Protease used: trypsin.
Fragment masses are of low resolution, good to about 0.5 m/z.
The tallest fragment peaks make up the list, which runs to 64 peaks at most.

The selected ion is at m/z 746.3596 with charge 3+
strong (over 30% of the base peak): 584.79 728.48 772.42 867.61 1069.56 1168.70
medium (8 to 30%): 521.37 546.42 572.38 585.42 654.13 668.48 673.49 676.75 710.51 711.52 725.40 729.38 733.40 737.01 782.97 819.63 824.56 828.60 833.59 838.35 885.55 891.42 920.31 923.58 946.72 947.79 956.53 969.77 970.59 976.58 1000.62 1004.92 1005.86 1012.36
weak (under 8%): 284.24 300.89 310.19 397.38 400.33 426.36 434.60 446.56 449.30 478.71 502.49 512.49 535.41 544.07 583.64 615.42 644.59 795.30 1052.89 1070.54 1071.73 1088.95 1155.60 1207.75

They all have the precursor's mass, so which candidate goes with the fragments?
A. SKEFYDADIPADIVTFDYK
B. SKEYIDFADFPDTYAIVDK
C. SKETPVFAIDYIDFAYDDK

Candidate A.

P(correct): 99%
Peak assignments: y10++ = 584.79, b9 = 1069.56, y7-H2O = 867.61, y10 = 1168.70, y6 = 772.42, b8 = 956.53, y5 = 673.49, b13++ = 733.40, y8 = 1000.62, b14++ or y14-H2O++ = 782.97, b15++ = 833.59, b15-H2O++ or b7-NH3 = 824.56, y7 = 885.55, y4 = 572.38, b9 isotope = 1070.54, b9++ = 535.41, y2 = 310.19, b8++ = 478.71